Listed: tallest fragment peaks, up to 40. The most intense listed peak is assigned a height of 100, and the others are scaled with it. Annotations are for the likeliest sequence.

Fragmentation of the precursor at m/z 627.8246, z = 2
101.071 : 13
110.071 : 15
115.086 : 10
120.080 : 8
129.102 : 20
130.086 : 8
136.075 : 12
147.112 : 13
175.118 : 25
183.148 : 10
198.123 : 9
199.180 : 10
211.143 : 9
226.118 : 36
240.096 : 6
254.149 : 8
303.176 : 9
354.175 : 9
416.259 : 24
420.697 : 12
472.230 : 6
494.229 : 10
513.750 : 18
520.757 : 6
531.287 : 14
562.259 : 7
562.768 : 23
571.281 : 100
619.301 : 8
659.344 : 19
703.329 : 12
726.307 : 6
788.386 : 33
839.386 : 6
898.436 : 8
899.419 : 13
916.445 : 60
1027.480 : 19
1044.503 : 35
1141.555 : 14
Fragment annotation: immonium Q (101.071); y1+ (175.118); a2+ (183.148); internal-PQ-CO (198.123); b2+ (211.143); internal-PQ (226.118); y2+ (303.176); internal-PQQ (354.175); y3+ (416.259); y8-H2O++ (513.750); y4+ (531.287); y9-NH3++ (562.768); y9++ (571.281); y5+ (659.344); internal-PQQEQD (726.307); y6+ (788.386); b7+ (839.386); y7-H2O+ (898.436); y7-NH3+ (899.419); y7+ (916.445); y8-NH3+ (1027.480); y8+ (1044.503); y9+ (1141.555)
Shortlist:
  IPQQEQDLQR - 99%
Chemical formula: C52H87N17O19 | Mass error: -1.4 ppm | Bond coverage: 9 of 9 | Protein: HTH-type transcriptional regulator MalT (malT, Q9KNF3) | Precursor neutral mass: 1253.635 Da

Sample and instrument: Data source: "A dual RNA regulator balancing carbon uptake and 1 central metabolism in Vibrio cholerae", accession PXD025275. The biological material was derived from Vibrio cholerae O1 biovar El Tor str. N16961. Sample conditions: material: cell lysate immunoprecipitate; genotype: wild type with SPA-tagged vcdP over-expression plasmid; treatment: anti-FLAG pull-down; medium: LB; time: mid-log phase. Proteins were digested with trypsin. Mass spectrometer Q Exactive Plus, fragmentation HCD.